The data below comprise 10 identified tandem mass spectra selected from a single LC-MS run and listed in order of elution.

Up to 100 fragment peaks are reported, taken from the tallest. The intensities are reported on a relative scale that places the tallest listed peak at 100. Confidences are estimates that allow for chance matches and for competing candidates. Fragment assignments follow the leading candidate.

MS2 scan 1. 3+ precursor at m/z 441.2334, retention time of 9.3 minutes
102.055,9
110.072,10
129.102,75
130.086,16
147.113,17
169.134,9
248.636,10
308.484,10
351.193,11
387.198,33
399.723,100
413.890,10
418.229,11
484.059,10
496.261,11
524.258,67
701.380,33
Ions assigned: 102.055 is E immonium | 110.072 is H immonium | 129.102 is y1-H2O | 130.086 is y1-NH3 | 147.113 is y1 | 351.193 is y7++ | 387.198 is b3 | 399.723 is y8++ | 418.229 is y4 | 496.261 is a4 | 524.258 is b4 | 701.380 is y7
Suggested sequence: TERHPPVSPSSK [good]
Chemical formula: C56H92N18O19
Calculated monoisotopic mass: 1320.6786 Da
Intensity explained: 89%
Bond coverage: 5 of 11
Species: Homo sapiens

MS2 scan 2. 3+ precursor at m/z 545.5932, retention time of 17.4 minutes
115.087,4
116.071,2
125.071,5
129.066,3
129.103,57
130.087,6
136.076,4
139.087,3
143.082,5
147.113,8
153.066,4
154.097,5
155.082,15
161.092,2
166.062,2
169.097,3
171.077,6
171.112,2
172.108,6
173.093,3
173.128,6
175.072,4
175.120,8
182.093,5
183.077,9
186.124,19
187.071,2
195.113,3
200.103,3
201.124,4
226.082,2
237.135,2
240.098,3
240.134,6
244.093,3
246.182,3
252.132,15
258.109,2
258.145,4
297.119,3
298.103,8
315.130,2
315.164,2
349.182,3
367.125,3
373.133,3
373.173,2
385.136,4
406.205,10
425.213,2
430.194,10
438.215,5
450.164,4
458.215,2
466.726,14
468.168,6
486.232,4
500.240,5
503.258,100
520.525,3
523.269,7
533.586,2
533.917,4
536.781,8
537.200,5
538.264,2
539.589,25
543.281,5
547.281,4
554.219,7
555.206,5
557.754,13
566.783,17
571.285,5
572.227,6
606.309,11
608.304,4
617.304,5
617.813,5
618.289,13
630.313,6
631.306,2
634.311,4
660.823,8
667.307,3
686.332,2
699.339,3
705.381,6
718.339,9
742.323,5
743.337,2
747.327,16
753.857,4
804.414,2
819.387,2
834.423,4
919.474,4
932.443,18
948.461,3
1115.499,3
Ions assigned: 155.082 is PG internal | 171.112 is IG internal | 172.108 is a2 | 173.128 is SI-CO internal | 175.072 is SS internal | 175.120 is y1 | 182.093 is b2-H2O | 183.077 is b2-NH3 | 186.124 is GK internal | 187.071 is AD internal | 200.103 is b2 | 201.124 is SI internal | 240.134 is KE-H2O internal | 252.132 is y5++ | 258.145 is KE internal | 297.119 is b3-H2O | 298.103 is b3-NH3 | 315.130 is b3 | 315.164 is GKE internal | 349.182 is y3 | 373.173 is KED internal | 385.136 is b4-NH3 | 406.205 is y4 | 430.194 is GKED internal | 438.215 is y8++ | 458.215 is y9-NH3++ | 466.726 is y9++ | 486.232 is y5-NH3 | 500.240 is b10-H2O++ | 503.258 is y5 | 523.269 is y10++ | 539.589 is parent-H2O+++ | 557.754 is b11-H2O++ | 566.783 is y11++ | 572.227 is b6-H2O | 608.304 is y12-H2O++ | 617.304 is y12++ | 618.289 is y6 | 660.823 is y13++ | 718.339 is y14++ | 747.327 is y7 | 753.857 is y15++ | 932.443 is y9
Suggested sequence: QADSTSIGKEDPGSSR [firm]
Chemical formula: C64H107N21O29
Calculated monoisotopic mass: 1633.7544 Da
Intensity explained: 61%
Bond coverage: 14 of 15
Species: Homo sapiens

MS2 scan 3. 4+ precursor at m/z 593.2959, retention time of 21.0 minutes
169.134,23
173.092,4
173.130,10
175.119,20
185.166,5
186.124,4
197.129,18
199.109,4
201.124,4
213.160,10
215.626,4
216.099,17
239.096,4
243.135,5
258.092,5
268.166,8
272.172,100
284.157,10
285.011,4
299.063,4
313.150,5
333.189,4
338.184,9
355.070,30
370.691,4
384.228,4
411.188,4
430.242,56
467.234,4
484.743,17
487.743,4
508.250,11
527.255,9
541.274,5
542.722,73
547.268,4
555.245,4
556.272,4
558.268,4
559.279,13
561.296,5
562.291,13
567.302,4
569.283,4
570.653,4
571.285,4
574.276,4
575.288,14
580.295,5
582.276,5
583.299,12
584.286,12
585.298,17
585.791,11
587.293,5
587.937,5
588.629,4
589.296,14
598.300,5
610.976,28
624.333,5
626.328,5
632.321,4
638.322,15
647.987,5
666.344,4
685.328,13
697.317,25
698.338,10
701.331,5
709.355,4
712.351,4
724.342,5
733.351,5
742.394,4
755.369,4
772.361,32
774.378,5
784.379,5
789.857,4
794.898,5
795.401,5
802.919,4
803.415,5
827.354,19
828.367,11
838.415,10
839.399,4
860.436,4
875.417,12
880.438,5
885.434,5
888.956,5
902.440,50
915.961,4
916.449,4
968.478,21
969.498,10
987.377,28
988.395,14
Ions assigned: 175.119 is y1 | 215.626 is y4++ | 284.157 is y5++ | 333.189 is y3 | 430.242 is y4 | 559.279 is b16+++ | 567.302 is y5 | 624.333 is y6 | 709.355 is b12++ | 794.898 is b15++ | 795.401 is b15++ isotope | 838.415 is b16++ | 839.399 is y9 | 902.440 is b18++
Suggested sequence: RIYTAALNDRDQGGGSAGHPASR [good]
Chemical formula: C97H156N36O34
Calculated monoisotopic mass: 2369.1585 Da
Intensity explained: 18%
Bond coverage: 9 of 22
Species: Homo sapiens
Probable second peptide in the scan: TNPVSSGPGDPR, 2+, precursor 592.29. Ions: 216.099 is b2 | 272.172 is y2 | 313.150 is b3 | 541.274 is y5 | 598.300 is y6 | 685.328 is y7 | 772.361 is y8 | 968.478 is y10

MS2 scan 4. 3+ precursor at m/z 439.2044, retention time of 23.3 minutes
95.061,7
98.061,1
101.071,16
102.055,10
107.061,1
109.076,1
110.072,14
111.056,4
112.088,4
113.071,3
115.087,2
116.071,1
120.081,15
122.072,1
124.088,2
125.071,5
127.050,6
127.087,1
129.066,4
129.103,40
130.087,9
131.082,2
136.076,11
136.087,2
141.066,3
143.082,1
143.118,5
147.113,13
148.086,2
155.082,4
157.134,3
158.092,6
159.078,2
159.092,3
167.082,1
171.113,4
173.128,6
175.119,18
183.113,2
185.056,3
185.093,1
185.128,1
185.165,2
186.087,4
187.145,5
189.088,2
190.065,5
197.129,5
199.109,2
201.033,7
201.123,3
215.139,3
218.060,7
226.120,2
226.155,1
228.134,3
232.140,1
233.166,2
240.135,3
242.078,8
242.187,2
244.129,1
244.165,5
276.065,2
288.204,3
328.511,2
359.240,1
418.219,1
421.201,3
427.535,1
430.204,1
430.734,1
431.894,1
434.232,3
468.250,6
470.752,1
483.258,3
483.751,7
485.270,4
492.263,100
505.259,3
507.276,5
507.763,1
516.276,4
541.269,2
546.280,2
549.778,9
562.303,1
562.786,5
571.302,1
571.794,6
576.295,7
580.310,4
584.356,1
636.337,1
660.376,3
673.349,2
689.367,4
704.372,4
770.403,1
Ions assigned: 112.088 is R-NH3 immonium | 158.092 is y1-NH3 | 159.092 is W immonium | 175.119 is y1 | 190.065 is a2 | 218.060 is b2 | 232.140 is y2 | 328.511 is y9+++ | 418.219 is y3 | 483.258 is y9-H2O++ | 483.751 is y9-NH3++ | 492.263 is y9++ | 541.269 is y10-NH3++ | 549.778 is y10++ | 673.349 is y6
Suggested sequence: GC[Carbamidomethyl]DPGRGPTWGR [firm]
Chemical formula: C54H82N20O17S
Calculated monoisotopic mass: 1314.5888 Da
Intensity explained: 32%
Bond coverage: 6 of 11
Species: Homo sapiens

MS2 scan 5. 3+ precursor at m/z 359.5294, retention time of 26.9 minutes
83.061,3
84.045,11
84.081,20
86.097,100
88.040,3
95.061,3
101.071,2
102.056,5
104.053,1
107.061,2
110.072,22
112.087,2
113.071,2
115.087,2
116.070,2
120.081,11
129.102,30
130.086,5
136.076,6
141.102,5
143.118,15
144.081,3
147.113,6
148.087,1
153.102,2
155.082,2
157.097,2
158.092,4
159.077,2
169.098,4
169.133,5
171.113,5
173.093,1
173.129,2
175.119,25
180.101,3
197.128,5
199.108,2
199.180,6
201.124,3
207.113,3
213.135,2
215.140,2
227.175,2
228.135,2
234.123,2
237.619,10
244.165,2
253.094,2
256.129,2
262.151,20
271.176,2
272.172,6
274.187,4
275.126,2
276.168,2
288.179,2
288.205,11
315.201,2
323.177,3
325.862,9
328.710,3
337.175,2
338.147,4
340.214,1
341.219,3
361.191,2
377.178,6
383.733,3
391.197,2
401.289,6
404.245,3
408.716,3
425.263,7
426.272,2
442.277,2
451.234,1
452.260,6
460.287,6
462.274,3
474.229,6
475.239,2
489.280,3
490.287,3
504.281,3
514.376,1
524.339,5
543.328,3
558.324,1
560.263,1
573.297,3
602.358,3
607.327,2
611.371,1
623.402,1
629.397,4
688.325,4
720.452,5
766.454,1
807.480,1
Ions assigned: 84.081 is K-NH3 immonium | 86.097 is L/I immonium | 88.040 is D immonium | 112.087 is R-NH3 immonium | 120.081 is F immonium | 158.092 is y1-NH3 | 175.119 is y1 | 237.619 is y4++ | 262.151 is y2 | 377.178 is y3 | 391.197 is FKD internal | 408.716 is y7++ | 474.229 is y4 | 504.281 is b4 | 573.297 is y5 | 688.325 is y6
Suggested sequence: LFKDVPDSR [firm]
Chemical formula: C48H77N13O15
Calculated monoisotopic mass: 1075.5662 Da
Intensity explained: 41%
Bond coverage: 7 of 8
Species: Homo sapiens

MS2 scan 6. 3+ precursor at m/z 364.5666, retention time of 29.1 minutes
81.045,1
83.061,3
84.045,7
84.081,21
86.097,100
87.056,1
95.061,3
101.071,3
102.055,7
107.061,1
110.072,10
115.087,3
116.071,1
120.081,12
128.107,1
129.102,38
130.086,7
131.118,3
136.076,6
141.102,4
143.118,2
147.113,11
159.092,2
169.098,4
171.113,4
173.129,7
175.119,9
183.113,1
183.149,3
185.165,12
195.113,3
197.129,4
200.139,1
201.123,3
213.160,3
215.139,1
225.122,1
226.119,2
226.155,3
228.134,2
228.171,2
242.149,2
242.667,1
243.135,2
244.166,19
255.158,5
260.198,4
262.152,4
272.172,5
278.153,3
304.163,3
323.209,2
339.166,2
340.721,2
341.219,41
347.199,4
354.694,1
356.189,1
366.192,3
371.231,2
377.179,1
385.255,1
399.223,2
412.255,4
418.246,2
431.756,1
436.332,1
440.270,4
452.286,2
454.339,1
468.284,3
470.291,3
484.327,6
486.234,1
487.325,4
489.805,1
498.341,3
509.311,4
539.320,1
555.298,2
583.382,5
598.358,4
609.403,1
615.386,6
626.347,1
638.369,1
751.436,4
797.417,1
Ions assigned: 84.045 is E-H2O immonium | 84.081 is K-NH3 immonium | 86.097 is L/I immonium | 102.055 is E immonium | 129.102 is y1-H2O | 130.086 is y1-NH3 | 141.102 is PA-CO internal | 147.113 is y1 | 169.098 is PA internal | 171.113 is y3++ | 185.165 is a2 | 195.113 is PP internal | 213.160 is b2 | 215.139 is LE-CO internal | 225.122 is LE-H2O internal | 226.155 is y2-H2O | 228.171 is VK internal | 243.135 is LE internal | 244.166 is y2 | 255.158 is y5++ | 323.209 is y3-H2O | 340.721 is b6++ | 341.219 is y3 | 371.231 is KLE internal | 412.255 is y4 | 431.756 is y8-NH3++ | 436.332 is b4-H2O | 440.270 is y8++ | 454.339 is b4 | 468.284 is KLEP internal | 489.805 is y9++ | 509.311 is y5 | 583.382 is b5 | 751.436 is y7
Suggested sequence: LVKLEPAPPK [firm]
Chemical formula: C52H90N12O13
Calculated monoisotopic mass: 1090.6750 Da
Intensity explained: 68%
Bond coverage: 9 of 9

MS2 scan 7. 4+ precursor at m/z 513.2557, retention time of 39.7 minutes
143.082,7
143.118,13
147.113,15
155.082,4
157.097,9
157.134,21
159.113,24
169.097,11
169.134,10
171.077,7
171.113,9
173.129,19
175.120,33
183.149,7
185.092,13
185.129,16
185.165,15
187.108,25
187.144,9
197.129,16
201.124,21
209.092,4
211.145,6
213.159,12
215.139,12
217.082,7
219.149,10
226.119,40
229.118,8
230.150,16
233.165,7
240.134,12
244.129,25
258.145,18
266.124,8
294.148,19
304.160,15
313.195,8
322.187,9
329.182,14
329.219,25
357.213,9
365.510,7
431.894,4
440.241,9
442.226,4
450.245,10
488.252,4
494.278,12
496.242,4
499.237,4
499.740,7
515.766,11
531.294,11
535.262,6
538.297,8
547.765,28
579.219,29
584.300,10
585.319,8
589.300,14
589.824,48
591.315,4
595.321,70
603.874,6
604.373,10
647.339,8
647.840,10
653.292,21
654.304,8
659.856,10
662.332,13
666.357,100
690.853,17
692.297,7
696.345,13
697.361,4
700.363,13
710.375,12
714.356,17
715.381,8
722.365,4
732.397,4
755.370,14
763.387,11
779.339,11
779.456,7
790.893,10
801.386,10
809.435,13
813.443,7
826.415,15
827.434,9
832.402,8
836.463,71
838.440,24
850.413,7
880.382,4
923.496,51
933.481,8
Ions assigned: 147.113 is y1 | 157.134 is a2 | 185.129 is b2 | 230.150 is y2-CH4SO | 294.148 is y2 | 322.187 is b3 | 365.510 is y9+++ | 450.245 is b4 | 499.237 is y8++ | 515.766 is y9-CH4SO++ | 547.765 is y9++ | 589.300 is y5-CH4SO | 653.292 is y5 | 696.345 is b6-H2O | 714.356 is b6 | 763.387 is y6-H2O | 809.435 is b7-H2O | 827.434 is b7
Suggested sequence: ALHQYTLEPSEKPFDM[Oxidation]K [firm]
Chemical formula: C92H140N22O29S
Calculated monoisotopic mass: 2048.9877 Da
Intensity explained: 17%
Bond coverage: 10 of 16

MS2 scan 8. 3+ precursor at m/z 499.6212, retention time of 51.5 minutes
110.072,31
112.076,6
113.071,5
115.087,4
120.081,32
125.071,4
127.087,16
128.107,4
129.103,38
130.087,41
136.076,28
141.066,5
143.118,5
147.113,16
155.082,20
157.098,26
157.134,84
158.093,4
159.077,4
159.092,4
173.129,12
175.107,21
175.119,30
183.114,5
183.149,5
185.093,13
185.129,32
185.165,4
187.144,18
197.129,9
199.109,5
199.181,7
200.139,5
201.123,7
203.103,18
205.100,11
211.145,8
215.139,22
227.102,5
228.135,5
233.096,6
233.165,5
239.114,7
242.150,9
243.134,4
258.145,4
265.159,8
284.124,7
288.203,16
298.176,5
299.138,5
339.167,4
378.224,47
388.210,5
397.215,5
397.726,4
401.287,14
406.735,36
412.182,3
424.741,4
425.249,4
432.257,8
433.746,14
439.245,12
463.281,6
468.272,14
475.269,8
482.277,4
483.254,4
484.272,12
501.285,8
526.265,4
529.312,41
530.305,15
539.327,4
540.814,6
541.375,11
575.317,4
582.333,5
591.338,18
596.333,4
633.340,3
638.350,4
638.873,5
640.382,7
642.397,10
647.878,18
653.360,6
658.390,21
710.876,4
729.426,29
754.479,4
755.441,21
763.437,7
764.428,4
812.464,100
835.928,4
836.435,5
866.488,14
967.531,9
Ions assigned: 110.072 is H immonium | 158.093 is y1-NH3 | 175.107 is a2 | 175.119 is y1 | 185.093 is b2-H2O | 203.103 is b2 | 258.145 is GIS internal | 265.159 is y5++ | 298.176 is b3-H2O | 424.741 is y8-H2O++ | 432.257 is y4 | 433.746 is y8++ | 475.269 is y9-H2O++ | 484.272 is y9++ | 529.312 is y5 | 540.814 is y10++ | 582.333 is y11-H2O++ | 591.338 is y11++ | 638.873 is y12-H2O++ | 642.397 is y6 | 647.878 is y12++ | 729.426 is y7 | 866.488 is y8 | 967.531 is y9
Suggested sequence: TTLTLTHSLPGISR [firm]
Chemical formula: C65H113N19O21
Calculated monoisotopic mass: 1495.8358 Da
Intensity explained: 26%
Bond coverage: 10 of 13

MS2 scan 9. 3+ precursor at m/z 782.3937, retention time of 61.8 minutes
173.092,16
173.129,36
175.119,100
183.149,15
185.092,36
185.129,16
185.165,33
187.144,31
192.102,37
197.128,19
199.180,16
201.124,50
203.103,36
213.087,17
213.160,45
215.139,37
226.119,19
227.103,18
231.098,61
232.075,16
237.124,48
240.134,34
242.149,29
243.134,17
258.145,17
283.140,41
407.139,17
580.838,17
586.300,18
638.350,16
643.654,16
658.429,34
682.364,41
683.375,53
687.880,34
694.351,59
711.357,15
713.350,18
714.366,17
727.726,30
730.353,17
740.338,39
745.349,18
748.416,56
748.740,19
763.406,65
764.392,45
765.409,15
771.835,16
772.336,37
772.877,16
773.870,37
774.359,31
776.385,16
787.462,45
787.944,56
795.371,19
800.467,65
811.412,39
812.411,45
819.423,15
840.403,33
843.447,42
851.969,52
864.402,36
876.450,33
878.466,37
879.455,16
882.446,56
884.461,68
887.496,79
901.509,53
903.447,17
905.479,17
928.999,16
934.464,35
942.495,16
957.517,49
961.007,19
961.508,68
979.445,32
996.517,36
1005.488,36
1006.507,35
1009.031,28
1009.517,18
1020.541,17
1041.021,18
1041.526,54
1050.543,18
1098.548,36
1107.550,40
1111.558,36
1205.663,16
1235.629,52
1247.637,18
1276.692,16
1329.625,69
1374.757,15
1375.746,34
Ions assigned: 175.119 is y1 | 237.124 is a2 | 407.139 is b3-H2O | 580.838 is y11++ | 638.350 is y12++ | 658.429 is y6 | 687.880 is y13++ | 694.351 is y19+++ | 776.385 is parent-H2O+++ | 787.462 is y7 | 787.944 is y15++ | 843.447 is y16-NH3++ | 851.969 is y16++ | 887.496 is y17++ | 961.007 is y18++ | 1009.031 is y19-CH4SO++ | 1041.021 is y19++ | 1374.757 is y13
Suggested sequence: YTC[Carbamidomethyl]M[Oxidation]AQTVVDSASKEATVLVR [good]
Chemical formula: C98H165N27O35S2
Calculated monoisotopic mass: 2344.1403 Da
Intensity explained: 21%
Bond coverage: 11 of 20
Species: Homo sapiens

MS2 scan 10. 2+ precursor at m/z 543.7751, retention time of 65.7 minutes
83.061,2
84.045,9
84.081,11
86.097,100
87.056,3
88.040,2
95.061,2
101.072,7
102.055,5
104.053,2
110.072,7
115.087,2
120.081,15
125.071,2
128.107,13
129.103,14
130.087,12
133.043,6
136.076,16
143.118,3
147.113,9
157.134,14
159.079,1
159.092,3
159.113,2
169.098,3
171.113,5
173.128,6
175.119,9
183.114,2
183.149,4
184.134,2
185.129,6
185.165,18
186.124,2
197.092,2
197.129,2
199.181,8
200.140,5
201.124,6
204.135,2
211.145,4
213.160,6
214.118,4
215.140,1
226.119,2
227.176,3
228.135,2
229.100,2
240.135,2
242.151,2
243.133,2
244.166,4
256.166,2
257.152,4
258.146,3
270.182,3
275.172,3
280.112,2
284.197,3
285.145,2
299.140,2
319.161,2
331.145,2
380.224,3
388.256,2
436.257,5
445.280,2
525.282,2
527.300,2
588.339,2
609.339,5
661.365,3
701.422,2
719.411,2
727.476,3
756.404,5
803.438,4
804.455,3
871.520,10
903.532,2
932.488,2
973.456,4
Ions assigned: 86.097 is L/I immonium | 120.081 is F immonium | 133.043 is C(cam) immonium | 143.118 is a2 | 171.113 is b2 | 175.119 is y1 | 331.145 is b3 | 609.339 is y5 | 756.404 is y6 | 973.456 is y8
Suggested sequence: LGC[Carbamidomethyl]FSLFSR [firm]
Chemical formula: C49H75N13O13S
Calculated monoisotopic mass: 1085.5328 Da
Intensity explained: 33%
Bond coverage: 5 of 8
Species: Homo sapiens

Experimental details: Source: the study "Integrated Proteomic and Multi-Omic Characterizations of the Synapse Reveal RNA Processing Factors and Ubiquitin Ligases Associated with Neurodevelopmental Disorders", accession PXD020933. Organisms in this study: Homo sapiens and Mus musculus. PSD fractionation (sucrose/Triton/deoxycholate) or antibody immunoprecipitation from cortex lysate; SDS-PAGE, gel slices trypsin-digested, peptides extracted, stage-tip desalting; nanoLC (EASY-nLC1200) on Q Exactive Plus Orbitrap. Conditions of this sample: strain: hiPSC-derived induced neurons; material: induced neurons; time: 3 weeks; extract: postsynaptic density fraction. The digesting enzyme was trypsin. Fragmentation was carried out by HCD.